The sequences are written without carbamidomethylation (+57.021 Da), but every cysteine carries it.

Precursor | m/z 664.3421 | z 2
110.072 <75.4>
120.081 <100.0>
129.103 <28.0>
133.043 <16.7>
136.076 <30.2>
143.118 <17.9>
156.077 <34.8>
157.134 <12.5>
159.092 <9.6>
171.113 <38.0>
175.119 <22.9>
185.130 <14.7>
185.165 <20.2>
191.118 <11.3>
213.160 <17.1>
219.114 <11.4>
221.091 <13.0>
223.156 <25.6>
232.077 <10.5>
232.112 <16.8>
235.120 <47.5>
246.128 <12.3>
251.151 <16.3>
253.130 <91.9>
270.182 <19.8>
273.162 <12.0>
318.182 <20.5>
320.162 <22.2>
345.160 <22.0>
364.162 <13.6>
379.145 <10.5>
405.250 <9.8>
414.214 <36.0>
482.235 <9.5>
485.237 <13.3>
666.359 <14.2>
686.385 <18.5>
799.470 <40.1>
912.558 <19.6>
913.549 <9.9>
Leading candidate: VAFACLALTQPH (prob. 0.99)
Modifications: only the fixed ones
Elemental formula: C60H94N16O16S
Share of listed intensity explained: 58%
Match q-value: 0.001
Source protein: GCN20 (NCU04051, Q7RZG5)
Position in protein: 656-667
Species: Neurospora crassa
Peptide ends: one end was not made by the enzyme
Order not shown by the fragments: V1-A2, A4-L6, A7-L8, T9-Q10
Ions assigned: Imm-H 110.072, Imm-F 120.081, Imm-C(cam) 133.043, a2 143.118, y1 156.077, int. LA-CO 157.134, b2 171.113, int. LA 185.130, int. AF-CO 191.118, int. AF 219.114, int. AC 232.077, y2-H2O 235.120, y2 253.130, b3 318.182, int. ACL 345.160, y3-NH3 364.162, int. FAC 379.145, y4 482.235, y6 666.359

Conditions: The sample was sourced from Neurospora crassa. Experimental condition: strain: FGSC 2489; genotype: wild type; medium: Vogel's salts, pre-grown on 2% sucrose; treatment: cellobiose; dose: 0.5%; time: 2 minute. Enzyme used for proteolysis: trypsin. Run on Q Exactive.